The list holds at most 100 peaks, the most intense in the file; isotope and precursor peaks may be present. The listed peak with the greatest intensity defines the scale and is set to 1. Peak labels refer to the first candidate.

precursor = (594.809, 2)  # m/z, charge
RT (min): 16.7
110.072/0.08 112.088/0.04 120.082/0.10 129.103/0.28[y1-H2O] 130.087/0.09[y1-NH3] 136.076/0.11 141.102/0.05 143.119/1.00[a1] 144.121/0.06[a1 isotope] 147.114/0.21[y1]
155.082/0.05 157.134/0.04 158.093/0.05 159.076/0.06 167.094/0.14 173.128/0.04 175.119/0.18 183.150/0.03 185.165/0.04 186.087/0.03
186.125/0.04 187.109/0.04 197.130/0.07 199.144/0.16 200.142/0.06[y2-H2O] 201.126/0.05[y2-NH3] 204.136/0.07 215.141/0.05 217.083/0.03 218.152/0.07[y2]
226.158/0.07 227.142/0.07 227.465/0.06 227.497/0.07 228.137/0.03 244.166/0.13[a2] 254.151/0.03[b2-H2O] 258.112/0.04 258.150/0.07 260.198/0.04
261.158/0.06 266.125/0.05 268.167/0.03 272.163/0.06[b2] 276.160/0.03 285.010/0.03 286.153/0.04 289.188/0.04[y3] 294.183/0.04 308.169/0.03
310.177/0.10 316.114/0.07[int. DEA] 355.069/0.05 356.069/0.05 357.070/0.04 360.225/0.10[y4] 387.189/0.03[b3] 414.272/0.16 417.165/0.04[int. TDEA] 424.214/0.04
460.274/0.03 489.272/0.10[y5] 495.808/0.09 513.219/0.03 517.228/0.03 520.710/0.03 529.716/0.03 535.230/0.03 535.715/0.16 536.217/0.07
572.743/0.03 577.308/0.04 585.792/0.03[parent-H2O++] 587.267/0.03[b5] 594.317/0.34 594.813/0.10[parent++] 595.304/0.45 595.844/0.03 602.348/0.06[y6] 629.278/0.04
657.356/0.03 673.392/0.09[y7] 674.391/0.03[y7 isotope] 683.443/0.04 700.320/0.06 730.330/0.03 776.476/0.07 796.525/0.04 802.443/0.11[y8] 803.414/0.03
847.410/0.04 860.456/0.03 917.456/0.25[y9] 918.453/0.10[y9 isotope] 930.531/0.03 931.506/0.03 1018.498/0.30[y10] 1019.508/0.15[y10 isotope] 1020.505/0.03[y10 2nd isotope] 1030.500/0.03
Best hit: [+57.0215]-ITDEAIEAAAK (0.85)
Mods: carbamidomethylation on the N-terminus
Explained intensity: 45%
Neutral mass: 1187.603 Da

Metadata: Cleavage enzyme: trypsin. These are HCD spectra acquired on Q Exactive HF.